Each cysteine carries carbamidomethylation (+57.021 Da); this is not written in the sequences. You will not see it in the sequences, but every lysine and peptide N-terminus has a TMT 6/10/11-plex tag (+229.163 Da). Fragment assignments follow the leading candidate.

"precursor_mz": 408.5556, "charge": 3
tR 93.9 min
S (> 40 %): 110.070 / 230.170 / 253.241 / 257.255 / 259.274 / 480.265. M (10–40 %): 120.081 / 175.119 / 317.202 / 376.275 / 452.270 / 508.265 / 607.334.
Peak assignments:
175.119: y1 +R
508.265: y3 +WF
607.334: y4 +V
317.202: b1 +S
480.265: b2 +Y
452.270: a2
110.070: imm(H)
120.081: imm(F)
230.170: whole tag
Peptide matches:
- SYHVWFR: 99%
Formula: C57[13C]4H83N14[15N]O12; Error: -0.0 ppm; Explained intensity: 56%; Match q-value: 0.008; Source protein: Poly [ADP-ribose] polymerase (MGAL_10B064142, A0A8B6HEG2); Position in protein: 305-311; Order taken from the database: W5-F6

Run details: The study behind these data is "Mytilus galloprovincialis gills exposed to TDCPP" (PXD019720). In terms of species, the sample is from Mytilus galloprovincialis. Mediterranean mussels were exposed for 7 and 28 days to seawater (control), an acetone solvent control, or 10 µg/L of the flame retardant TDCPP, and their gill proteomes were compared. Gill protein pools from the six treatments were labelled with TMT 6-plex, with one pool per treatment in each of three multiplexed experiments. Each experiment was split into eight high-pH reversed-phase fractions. The digesting enzyme was trypsin. Instrument for these spectra: LTQ Orbitrap Elite.